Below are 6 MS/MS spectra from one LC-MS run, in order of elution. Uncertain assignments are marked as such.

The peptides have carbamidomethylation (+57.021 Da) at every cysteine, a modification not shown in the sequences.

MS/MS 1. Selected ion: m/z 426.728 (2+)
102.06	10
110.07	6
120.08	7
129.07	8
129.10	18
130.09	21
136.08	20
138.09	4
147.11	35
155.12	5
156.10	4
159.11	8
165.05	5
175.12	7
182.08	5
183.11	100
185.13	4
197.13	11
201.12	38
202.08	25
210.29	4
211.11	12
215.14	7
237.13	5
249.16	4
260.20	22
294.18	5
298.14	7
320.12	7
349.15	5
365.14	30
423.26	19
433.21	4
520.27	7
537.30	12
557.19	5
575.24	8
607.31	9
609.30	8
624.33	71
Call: EVSNYLK
Est. probability: 95%
Lower-ranked matches: none close
Matched intensity: 61%
Source protein: Elongation factor 1-alpha (LOC116294151, A0A6P8HMH9)
Interpreted peaks: 102.06 = a1, 129.10 = y1-H2O, 130.09 = y1-NH3, 136.08 = immonium Y, 147.11 = y1, 201.12 = a2, 202.08 = int SN, 211.11 = b2-H2O, 260.20 = y2, 298.14 = b3-H2O, 365.14 = int SNY, 423.26 = y3, 520.27 = y4-NH3, 537.30 = y4, 575.24 = b5-H2O, 607.31 = y5-NH3, 624.33 = y5

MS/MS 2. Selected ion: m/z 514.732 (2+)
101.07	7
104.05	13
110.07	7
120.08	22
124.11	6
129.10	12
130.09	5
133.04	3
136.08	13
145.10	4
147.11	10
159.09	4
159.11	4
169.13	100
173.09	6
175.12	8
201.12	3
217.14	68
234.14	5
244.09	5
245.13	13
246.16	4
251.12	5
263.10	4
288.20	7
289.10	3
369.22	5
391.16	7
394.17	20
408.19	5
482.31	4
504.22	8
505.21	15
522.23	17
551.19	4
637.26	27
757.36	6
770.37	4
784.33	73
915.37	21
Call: FDIMNM[+15.9949]NK
Est. probability: 75%
Lower-ranked matches: none close
Interpreted peaks: 104.05 = immonium M, 120.08 = immonium F, 129.10 = y1-H2O, 130.09 = y1-NH3, 147.11 = y1, 263.10 = b2, 391.16 = y3-NH3, 408.19 = y3, 504.22 = y4-H2O, 505.21 = y4-NH3, 522.23 = y4

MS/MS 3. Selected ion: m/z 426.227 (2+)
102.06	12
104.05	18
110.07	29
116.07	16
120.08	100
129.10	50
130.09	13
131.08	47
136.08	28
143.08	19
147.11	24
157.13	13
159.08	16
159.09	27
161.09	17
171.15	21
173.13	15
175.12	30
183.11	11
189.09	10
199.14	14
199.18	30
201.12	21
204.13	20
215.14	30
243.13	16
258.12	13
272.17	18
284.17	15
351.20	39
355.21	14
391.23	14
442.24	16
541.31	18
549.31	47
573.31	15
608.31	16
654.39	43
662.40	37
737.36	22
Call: no peptide assigned

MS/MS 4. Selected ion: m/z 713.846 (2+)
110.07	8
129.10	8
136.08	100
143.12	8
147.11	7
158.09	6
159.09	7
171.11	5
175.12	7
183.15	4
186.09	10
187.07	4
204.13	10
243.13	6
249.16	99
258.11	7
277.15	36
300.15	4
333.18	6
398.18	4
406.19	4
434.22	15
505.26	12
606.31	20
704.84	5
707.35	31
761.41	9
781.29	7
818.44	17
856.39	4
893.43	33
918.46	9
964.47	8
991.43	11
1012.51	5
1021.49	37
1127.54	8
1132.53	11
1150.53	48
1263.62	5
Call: unknown

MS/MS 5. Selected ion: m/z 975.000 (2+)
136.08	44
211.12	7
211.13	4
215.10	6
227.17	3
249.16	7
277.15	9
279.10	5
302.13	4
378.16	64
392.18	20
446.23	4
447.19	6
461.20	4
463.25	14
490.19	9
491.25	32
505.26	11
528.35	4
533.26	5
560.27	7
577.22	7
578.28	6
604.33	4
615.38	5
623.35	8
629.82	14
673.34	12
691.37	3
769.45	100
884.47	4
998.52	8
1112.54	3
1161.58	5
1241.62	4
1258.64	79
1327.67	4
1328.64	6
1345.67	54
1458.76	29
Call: no reliable match

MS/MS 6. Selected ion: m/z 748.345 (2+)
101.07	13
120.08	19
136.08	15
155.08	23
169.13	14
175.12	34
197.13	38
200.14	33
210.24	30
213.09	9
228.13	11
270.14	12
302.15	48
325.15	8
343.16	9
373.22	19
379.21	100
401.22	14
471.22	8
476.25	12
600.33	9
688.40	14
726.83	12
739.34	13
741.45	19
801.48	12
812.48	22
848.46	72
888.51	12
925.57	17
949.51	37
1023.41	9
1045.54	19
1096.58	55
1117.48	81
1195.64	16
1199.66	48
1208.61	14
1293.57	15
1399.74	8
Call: unidentified

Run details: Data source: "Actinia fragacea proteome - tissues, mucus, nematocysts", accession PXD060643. The sample derives from Actinia fragacea. Experimental condition: material: nematocysts; extract: SDT buffer protein extract, trypsin digest. Digest: trypsin. MS instrument: Q Exactive HF.